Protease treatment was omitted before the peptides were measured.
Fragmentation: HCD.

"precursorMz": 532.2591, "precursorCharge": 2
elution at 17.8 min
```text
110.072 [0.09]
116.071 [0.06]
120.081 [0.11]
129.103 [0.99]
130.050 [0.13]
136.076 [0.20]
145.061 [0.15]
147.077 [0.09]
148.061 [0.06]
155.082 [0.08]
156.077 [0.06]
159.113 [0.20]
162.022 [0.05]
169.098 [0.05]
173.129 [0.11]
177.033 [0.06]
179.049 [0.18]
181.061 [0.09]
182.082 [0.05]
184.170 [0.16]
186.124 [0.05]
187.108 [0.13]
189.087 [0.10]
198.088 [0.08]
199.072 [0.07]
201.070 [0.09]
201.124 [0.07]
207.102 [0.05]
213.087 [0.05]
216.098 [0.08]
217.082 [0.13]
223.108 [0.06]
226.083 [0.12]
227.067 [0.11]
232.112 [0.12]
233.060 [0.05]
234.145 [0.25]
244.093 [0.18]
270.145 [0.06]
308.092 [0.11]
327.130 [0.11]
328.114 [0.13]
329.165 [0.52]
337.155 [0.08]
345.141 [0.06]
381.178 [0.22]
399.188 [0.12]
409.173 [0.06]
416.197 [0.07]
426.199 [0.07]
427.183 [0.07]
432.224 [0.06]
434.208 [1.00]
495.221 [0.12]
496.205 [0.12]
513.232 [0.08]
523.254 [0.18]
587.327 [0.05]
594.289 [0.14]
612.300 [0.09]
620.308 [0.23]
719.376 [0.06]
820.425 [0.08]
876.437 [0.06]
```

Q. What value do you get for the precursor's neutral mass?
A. M = (m/z − 1.00728) × 2 = 1062.504 Da.

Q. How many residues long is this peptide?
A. It has 10 residues.

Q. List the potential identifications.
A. QDTVSVPCKS
Reliability: 99%
Next best: none close

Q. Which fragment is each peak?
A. 216.098: a2, 226.083: b2-H2O, 227.067: b2-NH3, 234.145: y2, 244.093: b2, 327.130: b3-H2O, 328.114: b3-NH3, 329.165: internal-PCK, 337.155: y3, 345.141: b3, 416.197: y4-H2O, 426.199: b4-H2O, 427.183: b4-NH3, 434.208: y4, 513.232: b5-H2O, 523.254: precursor-H2O²⁺, 612.300: b6-H2O, 620.308: y6, 719.376: y7, 820.425: y8

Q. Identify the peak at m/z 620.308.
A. The ion y6 accounts for m/z 620.308: the last 6 residues (SVPCKS), charge 1+.

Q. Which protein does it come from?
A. Cathepsin D (Ctsd, P18242), residues 153 to 162; the same sequence is also encoded elsewhere (other genes: 1).

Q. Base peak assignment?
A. The signal at m/z 434.208 corresponds to y4, namely the last 4 residues (PCKS), charge 1+.

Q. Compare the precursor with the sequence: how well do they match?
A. From the calculated m/z, 532.2581, an error of +2.0 ppm follows.